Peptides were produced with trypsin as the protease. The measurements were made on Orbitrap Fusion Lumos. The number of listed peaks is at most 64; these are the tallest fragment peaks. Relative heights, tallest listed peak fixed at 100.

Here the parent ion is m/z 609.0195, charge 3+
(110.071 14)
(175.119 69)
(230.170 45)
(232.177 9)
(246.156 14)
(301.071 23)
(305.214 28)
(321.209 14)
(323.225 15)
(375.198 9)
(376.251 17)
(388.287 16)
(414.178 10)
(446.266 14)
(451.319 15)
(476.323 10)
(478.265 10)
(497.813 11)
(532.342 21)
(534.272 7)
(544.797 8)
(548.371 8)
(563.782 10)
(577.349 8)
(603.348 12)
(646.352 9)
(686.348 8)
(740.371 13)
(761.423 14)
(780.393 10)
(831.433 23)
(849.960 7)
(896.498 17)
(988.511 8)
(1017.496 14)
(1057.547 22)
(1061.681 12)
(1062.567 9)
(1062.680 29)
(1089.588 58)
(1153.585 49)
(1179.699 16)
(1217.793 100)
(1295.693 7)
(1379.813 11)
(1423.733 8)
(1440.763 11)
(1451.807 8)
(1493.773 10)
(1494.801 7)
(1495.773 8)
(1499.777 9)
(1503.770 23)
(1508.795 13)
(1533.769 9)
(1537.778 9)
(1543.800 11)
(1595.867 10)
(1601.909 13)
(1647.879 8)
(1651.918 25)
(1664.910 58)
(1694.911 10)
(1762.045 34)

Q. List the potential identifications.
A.
#1 (tmtpro)-AK(tmtpro)GEGQLSAAER (high, 99%)

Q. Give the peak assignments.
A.
175.119	y1
305.214	cleaved tag
831.433	y8
376.251	b1
1179.699	b6
1017.496	y10
603.348	p-NH3+++
1379.813	b8
497.813	b4++
646.352	y6
375.198	y3

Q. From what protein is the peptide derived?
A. Elongation factor 2 (Eef2, P58252), residues 238 to 249.

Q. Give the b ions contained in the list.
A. b1, b4, b6 and b8.